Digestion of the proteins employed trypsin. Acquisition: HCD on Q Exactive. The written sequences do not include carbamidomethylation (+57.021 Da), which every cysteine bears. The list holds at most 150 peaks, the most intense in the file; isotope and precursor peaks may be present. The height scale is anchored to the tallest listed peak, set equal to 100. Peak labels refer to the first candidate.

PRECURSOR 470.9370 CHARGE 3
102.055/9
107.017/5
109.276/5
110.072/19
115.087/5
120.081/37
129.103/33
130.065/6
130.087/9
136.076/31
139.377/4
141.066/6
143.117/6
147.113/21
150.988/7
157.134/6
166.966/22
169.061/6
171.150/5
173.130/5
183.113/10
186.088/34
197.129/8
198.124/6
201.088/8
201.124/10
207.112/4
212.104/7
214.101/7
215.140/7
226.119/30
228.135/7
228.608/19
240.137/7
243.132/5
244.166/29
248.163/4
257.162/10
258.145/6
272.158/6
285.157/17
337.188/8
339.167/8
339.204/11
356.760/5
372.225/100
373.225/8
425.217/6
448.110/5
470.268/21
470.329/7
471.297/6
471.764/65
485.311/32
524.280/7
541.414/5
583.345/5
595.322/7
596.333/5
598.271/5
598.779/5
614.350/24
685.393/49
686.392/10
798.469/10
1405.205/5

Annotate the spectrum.
372.225 is y3; 685.393 is y6; 186.088 is b2; 129.103 is y1-H2O; 485.311 is y4; 226.119 is PQ internal; 614.350 is y5; 147.113 is y1; 285.157 is b3; 339.204 is IPQ internal; 257.162 is a3; 798.469 is y7; 686.392 is y6 M+1; 130.087 is y1-NH3; 201.088 is AQ[Deamidated] internal; 373.225 is y3 M+1; 595.322 is b7-H2O; 524.280 is b6-H2O; 198.124 is PQ-CO internal; 258.145 is y2-NH3; 169.061 is b2-NH3

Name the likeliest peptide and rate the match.
ANVVASALAQ[Deamidated]IPQK - 0.99

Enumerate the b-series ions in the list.
b2 and b3.